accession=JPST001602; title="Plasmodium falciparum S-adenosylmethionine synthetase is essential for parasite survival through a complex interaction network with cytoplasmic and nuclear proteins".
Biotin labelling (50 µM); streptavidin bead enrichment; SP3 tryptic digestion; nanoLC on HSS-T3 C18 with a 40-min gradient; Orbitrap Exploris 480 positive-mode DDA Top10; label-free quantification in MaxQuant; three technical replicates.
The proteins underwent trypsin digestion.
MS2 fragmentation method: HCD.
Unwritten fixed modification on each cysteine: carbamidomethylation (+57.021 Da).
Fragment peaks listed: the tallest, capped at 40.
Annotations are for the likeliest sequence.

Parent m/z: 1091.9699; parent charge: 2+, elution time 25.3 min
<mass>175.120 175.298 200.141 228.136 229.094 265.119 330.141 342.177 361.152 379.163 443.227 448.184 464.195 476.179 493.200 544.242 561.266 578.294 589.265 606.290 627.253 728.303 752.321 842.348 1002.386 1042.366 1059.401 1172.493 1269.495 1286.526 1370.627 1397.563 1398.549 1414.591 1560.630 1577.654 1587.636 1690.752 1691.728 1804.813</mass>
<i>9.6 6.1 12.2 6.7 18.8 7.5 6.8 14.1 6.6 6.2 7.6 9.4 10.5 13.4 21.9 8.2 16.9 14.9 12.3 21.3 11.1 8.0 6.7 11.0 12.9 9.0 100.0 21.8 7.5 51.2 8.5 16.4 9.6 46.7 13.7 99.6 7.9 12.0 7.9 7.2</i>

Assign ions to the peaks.
175.120: y_1, 200.141: internal-NI-CO, 228.136: internal-NI, 229.094: internal-NN, 265.119: b_2, 330.141: internal-TNN, 342.177: internal-NNI, 361.152: b_3-H2O, 379.163: b_3, 443.227: internal-TNNI, 464.195: y_3, 476.179: b_4-NH3, 493.200: b_4, 578.294: a_5, 589.265: b_5-NH3, 606.290: b_5, 627.253: y_4, 728.303: y_5, 752.321: b_6-NH3, 842.348: y_6, 1002.386: y_7, 1042.366: y_8-NH3, 1059.401: y_8, 1172.493: y_9, 1269.495: y_10-NH3, 1286.526: y_10, 1397.563: y_11-NH3, 1414.591: y_11, 1560.630: y_12-NH3, 1577.654: y_12, 1690.752: y_13

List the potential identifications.
YTNNIYQNIGCNTYCER
Est. probability: 99%
Lower-ranked matches: nothing close

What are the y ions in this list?
y1, y3, y4, y5, y6, y7, y8, y9, y10, y11, y12 and y13.

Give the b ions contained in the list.
b2, b3, b4 and b5.